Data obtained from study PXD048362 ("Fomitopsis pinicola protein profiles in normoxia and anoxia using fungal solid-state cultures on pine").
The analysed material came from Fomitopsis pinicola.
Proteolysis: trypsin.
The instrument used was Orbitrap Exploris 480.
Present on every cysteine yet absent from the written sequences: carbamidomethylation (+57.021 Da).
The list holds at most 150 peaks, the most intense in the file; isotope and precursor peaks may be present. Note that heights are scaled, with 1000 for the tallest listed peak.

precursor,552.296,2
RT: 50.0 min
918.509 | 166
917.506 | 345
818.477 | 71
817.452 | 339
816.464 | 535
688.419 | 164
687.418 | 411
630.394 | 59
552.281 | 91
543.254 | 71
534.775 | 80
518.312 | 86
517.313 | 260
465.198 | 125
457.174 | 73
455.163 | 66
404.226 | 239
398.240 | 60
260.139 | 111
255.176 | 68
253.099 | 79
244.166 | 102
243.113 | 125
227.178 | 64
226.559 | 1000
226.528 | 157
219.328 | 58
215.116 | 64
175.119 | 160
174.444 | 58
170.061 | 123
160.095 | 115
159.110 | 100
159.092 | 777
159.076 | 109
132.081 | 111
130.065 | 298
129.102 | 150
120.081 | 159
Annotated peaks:
175.119	y1
404.226	y4
517.313	y5
630.394	y6
687.418	y7
816.464	y8
917.506	y9
260.139	a2
159.076	internal-SA
227.178	internal-LI
159.092	Imm-W
160.095	Imm-W iso1
518.312	y5 iso1
688.419	y7 iso1
918.509	y9 iso1
Peptide matches: {"WTEGLISAAR": "99%"}
Matched intensity: 50% | Order not shown by the fragments: S7-A9